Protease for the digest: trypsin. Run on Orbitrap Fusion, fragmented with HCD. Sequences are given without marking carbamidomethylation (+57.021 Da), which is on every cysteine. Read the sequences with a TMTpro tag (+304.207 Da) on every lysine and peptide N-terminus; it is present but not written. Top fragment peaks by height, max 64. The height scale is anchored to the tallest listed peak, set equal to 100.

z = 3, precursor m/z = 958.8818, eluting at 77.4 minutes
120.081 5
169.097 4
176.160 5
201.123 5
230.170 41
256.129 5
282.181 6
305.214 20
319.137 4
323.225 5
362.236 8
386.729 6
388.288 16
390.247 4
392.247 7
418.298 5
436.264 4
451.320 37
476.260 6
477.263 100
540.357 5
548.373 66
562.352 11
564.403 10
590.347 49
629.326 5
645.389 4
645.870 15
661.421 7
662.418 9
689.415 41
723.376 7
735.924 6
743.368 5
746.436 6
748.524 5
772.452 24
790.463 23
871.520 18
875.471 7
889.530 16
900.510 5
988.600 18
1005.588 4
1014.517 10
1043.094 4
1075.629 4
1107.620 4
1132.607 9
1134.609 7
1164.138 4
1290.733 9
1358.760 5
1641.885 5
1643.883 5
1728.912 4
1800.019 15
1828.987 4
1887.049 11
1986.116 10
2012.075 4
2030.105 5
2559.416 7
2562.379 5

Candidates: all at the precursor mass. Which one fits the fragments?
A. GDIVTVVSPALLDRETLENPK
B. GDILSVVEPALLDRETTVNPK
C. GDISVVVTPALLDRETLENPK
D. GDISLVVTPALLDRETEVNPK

Candidate A. Count of matched b and y ions: 20 for A, 13 for B, 13 for C and 13 for D.

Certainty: 0.99
Peak identities: 169.097 internal PA, 201.123 internal VT, 256.129 internal SPA, 282.181 internal PAL, 305.214 intact tag, 362.236 b1, 451.320 y1, 477.263 b2, 548.373 y2, 562.352 a3, 590.347 b3, 645.389 y3-NH3, 645.870 y8++, 661.421 a4, 662.418 y3, 689.415 b4, 772.452 b5-H2O, 790.463 b5, 871.520 b6-H2O, 889.530 b6, 900.510 y13++, 988.600 b7, 1005.588 y6, 1043.094 y16++, 1075.629 b8, 1164.138 b19++, 1290.733 y8, 1800.019 y13, 1887.049 y14, 1986.116 y15